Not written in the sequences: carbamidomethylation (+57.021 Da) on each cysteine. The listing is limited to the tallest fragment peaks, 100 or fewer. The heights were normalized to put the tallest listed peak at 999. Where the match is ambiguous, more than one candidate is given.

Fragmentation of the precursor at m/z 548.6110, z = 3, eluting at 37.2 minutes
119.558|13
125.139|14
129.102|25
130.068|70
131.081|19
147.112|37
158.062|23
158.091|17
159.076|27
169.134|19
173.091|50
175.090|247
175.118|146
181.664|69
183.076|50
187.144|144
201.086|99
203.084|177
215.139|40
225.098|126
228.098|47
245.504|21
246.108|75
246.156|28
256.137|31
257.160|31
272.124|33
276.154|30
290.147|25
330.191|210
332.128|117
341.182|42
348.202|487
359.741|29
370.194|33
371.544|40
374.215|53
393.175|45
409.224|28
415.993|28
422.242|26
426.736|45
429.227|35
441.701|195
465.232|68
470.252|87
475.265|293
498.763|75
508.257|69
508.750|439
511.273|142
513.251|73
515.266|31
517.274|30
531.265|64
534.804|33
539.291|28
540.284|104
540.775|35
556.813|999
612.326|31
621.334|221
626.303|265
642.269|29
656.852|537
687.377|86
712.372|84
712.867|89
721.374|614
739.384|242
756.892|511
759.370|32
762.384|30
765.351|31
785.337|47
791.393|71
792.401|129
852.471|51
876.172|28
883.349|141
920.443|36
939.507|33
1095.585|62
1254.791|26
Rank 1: MAEAEPATRPTGASVR
Estimated probability: 99%
Modified residues: none
Formula: C67H114N22O24S
Monoisotopic mass: 1642.8097 Da
Matched intensity: 46%
Bonds covered: 8 of 15
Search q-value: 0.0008
Protein match: Uncharacterized protein Rv2197c (Rv2197c, P9WLI9)
Position in protein: 90-105
Precursor neutral mass: 1642.811 Da
Residues whose order the peaks leave open: P6-T8, P10-V15
Ion assignments:
158.09  y1-NH3
173.09  internal AT
175.09  a2
175.12  y1
183.08  internal AE-H2O
201.09  internal AE
203.08  b2
257.16  y2-NH3
272.12  internal AEA
332.13  b3
422.24  y8 2+
556.81  y11 2+
612.33  y12-H2O 2+
621.33  y12 2+
656.85  y13 2+
687.38  y7
712.37  y14-H2O 2+
712.87  y14-NH3 2+
721.37  y14 2+
756.89  y15 2+
1095.59  y11-NH3
Looks chimeric with: TGSLLDHAQR, charge 2, m/z 549.29; its peaks: b2 159.08, b3 246.11, y3 374.22, y4 511.27, y5 626.30, y6 739.38, y7 852.47

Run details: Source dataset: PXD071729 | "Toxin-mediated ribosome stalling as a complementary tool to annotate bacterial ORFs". The sample under study is from Mycobacterium tuberculosis H37Rv. The sample was digested using trypsin. Data were collected on Orbitrap Eclipse.